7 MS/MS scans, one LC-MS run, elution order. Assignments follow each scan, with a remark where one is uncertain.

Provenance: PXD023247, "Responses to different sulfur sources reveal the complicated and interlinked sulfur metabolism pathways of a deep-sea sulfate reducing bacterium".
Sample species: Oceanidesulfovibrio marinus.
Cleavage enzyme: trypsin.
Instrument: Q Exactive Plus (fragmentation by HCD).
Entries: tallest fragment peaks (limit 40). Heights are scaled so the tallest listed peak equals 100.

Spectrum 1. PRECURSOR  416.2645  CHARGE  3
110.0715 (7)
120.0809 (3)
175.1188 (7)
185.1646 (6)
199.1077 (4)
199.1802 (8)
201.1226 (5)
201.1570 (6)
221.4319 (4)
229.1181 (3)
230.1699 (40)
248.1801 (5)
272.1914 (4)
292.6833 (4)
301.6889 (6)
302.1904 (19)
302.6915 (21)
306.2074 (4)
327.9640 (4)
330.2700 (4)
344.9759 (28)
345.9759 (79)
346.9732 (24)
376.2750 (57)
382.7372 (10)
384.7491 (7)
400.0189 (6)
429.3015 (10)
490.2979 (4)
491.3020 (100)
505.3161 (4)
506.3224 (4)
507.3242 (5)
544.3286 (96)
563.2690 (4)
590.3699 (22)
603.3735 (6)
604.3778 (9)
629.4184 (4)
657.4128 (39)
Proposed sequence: K(tmt)ADLVDK(tmt)
Est. probability: 0.70
Other possibilities: (tmt)-KADLVDK(tmt) (prob. 0.05)
Interpreted peaks, assuming the first: 201.1226 = internal DL-CO, 229.1181 = internal DL, 230.1699 = whole tag, 330.2700 = a1, 376.2750 = y1, 429.3015 = b2, 491.3020 = y2, 544.3286 = b3, 590.3699 = y3, 629.4184 = a4, 657.4128 = b4

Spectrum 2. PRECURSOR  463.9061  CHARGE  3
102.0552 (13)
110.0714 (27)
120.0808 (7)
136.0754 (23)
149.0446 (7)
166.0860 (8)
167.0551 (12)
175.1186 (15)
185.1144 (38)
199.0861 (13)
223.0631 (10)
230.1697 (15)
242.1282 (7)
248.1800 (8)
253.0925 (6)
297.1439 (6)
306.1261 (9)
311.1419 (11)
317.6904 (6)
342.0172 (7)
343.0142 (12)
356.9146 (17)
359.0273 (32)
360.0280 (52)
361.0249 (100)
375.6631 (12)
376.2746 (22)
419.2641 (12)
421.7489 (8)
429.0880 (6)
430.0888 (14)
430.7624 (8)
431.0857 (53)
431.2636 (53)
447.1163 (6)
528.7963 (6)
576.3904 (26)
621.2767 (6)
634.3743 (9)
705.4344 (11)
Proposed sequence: M(ox)WVDHELSK(tmt)
Est. probability: 0.60
Other possibilities: MW(ox)VDHELSK(tmt) (prob. 0.20)
Interpreted peaks, assuming the first: 102.0552 = Imm-E, 110.0714 = Imm-H, 230.1697 = whole tag, 306.1261 = a2, 376.2746 = y1, 421.7489 = y5^2+, 528.7963 = y7^2+, 576.3904 = y3, 621.2767 = b5-CH4SO, 705.4344 = y4

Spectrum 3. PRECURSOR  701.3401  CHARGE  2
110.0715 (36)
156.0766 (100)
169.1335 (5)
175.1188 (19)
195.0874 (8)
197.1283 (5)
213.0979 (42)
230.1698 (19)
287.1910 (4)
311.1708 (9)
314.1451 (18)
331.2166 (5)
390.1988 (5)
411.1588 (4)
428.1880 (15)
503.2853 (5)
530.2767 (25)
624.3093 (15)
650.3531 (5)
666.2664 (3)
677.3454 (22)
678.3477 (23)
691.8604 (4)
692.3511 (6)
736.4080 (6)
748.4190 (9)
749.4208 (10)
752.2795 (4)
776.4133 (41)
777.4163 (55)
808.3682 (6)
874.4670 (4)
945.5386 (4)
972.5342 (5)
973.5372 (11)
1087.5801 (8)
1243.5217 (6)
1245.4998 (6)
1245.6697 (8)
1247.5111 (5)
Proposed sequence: (tmt)-TLYEMC(cam)AER
Est. probability: 0.45
Interpreted peaks: 175.1188 = y1, 230.1698 = whole tag, 331.2166 = b1, 666.2664 = y5, 736.4080 = b4

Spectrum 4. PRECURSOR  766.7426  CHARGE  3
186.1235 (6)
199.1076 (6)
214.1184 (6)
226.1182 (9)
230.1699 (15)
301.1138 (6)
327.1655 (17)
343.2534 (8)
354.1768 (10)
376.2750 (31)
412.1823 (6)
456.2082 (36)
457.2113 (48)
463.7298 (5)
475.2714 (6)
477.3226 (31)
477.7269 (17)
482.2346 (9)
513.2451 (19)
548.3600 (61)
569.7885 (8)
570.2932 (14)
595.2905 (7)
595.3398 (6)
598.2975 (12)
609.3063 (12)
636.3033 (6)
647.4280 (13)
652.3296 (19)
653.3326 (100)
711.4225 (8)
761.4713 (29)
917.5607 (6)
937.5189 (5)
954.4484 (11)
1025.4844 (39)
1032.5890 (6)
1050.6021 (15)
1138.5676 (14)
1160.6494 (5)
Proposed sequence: (tmt)-STGPGGGD(-h2o)GGALGADGVNVATK(tmt)
Est. probability: 0.70
Interpreted peaks: 230.1699 = whole tag, 301.1138 = internal GADG, 376.2750 = y1, 475.2714 = b3, 477.3226 = y2, 548.3600 = y3, 647.4280 = y4, 761.4713 = y5, 917.5607 = y7, 954.4484 = b10, 1025.4844 = b11, 1032.5890 = y8, 1138.5676 = b12, 1160.6494 = y10

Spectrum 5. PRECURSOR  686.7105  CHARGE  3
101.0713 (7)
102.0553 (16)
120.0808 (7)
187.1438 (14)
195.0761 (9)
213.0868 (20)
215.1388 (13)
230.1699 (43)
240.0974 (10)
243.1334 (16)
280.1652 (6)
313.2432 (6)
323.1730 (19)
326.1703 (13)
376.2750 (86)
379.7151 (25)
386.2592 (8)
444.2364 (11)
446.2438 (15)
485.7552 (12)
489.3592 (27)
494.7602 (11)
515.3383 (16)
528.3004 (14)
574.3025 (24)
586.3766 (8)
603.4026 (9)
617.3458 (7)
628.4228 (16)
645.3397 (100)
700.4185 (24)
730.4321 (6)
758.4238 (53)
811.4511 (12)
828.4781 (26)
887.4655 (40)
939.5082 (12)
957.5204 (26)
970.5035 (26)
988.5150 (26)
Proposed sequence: (tmt)-TDQAIETLEQN(-nh3)NIK(tmt)
Est. probability: 0.65
Other possibilities: (tmt)-TDQAIETLEQ(-nh3)NNIK(tmt) (prob. 0.05); (tmt)-TDQAIETLEQNN(-nh3)IK(tmt) (prob. 0.05)
Interpreted peaks, assuming the first: 101.0713 = Imm-Q, 102.0553 = Imm-E, 187.1438 = internal TL-CO, 215.1388 = internal TL, 230.1699 = whole tag, 243.1334 = internal IE, 376.2750 = y1, 446.2438 = b2, 489.3592 = y2, 574.3025 = b3, 586.3766 = y3-NH3, 603.4026 = y3, 617.3458 = a4, 645.3397 = b4, 700.4185 = y4, 730.4321 = a5, 758.4238 = b5, 811.4511 = y5-NH3, 828.4781 = y5, 887.4655 = b6, 939.5082 = y6-H2O, 957.5204 = y6, 970.5035 = b7-H2O, 988.5150 = b7

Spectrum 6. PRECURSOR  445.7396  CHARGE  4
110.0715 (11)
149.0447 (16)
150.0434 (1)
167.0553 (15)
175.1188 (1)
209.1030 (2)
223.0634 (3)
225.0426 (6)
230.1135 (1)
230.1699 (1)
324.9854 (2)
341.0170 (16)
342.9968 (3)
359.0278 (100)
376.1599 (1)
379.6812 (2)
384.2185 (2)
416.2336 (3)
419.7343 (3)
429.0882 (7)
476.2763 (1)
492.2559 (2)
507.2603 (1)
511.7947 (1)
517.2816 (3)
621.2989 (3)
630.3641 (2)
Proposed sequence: (tmt)-ADTLHALAHEVW(diox)R
Est. probability: 0.75
Interpreted peaks: 110.0715 = Imm-H, 175.1188 = y1, 230.1699 = whole tag, 376.1599 = y2-NH3, 379.6812 = y5^2+, 384.2185 = b5^2+, 416.2336 = b2, 419.7343 = b6^2+, 476.2763 = b7^2+, 492.2559 = y3, 507.2603 = y8^2+, 511.7947 = b8^2+, 517.2816 = b3, 621.2989 = y4, 630.3641 = b4

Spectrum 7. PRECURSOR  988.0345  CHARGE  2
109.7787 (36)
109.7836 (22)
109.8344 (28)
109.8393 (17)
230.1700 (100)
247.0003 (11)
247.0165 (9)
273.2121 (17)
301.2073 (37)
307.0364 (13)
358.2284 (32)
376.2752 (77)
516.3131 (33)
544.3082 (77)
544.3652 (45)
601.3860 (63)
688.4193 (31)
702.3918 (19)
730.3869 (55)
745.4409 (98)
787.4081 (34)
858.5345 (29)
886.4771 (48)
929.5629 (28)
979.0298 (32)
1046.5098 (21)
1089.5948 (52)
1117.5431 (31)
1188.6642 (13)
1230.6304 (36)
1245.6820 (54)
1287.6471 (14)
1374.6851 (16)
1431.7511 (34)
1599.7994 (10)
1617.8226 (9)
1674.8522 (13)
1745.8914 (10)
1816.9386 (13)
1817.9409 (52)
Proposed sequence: (tmt)-AGWWGVC(cam)ALGSGPAK(tmt)
Est. probability: 0.99
Precursor mass error: -0.3 ppm
Interpreted peaks: 230.1700 = whole tag, 273.2121 = a1, 301.2073 = b1, 358.2284 = b2, 376.2752 = y1, 516.3131 = a3, 544.3082 = b3, 544.3652 = y3, 601.3860 = y4, 688.4193 = y5, 702.3918 = a4, 730.3869 = b4, 745.4409 = y6, 787.4081 = b5, 886.4771 = b6, 929.5629 = y8, 979.0298 = p-H2O^2+, 1046.5098 = b7, 1089.5948 = y9, 1117.5431 = b8, 1188.6642 = y10, 1230.6304 = b9, 1245.6820 = y11, 1287.6471 = b10, 1374.6851 = b11, 1431.7511 = y12, 1599.7994 = b14, 1674.8522 = y14